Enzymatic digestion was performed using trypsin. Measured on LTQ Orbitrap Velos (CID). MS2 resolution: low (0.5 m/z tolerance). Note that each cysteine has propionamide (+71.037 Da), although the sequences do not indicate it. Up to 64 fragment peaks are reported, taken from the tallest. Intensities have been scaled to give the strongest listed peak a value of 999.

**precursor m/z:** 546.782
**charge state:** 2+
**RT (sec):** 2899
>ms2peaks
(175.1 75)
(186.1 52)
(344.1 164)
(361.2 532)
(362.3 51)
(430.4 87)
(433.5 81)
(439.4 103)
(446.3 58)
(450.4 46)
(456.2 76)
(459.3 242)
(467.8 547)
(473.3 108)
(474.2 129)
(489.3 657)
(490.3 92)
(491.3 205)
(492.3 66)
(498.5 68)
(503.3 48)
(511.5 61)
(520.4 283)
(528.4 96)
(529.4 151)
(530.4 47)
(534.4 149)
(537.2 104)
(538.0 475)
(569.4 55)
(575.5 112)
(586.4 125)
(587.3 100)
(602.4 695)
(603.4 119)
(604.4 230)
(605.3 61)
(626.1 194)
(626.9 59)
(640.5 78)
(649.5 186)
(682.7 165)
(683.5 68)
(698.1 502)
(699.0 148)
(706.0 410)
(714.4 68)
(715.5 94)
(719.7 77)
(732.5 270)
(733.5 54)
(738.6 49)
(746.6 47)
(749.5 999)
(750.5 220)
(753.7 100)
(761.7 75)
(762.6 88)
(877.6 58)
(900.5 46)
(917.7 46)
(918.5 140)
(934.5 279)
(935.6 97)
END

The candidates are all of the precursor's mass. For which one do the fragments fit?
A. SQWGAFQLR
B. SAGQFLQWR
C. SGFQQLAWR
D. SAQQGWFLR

SAGQFLQWR, option B. The b and y ions that match come to 7 for A, 15 for B, 5 for C and 5 for D.

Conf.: almost certain
Identified fragments:
y1: 175.1
b4: 344.1
y2: 361.2
y2 M+1: 362.3
y6++: 439.4
y7++: 467.8
b5-H2O: 473.3
b5-NH3: 474.2
y3: 489.3
y3 M+1: 490.3
b5: 491.3
b5 M+1: 492.3
y8++: 503.3
parent-H2O++: 538.0
b6-H2O: 586.4
y4: 602.4
y4 M+1: 603.4
b6: 604.4
b6 M+1: 605.3
b7-H2O: 714.4
b7-NH3: 715.5
b7: 732.5
b7 M+1: 733.5
y5: 749.5
y5 M+1: 750.5
y6: 877.6
b8-H2O: 900.5
b8: 918.5
y7: 934.5
y7 M+1: 935.6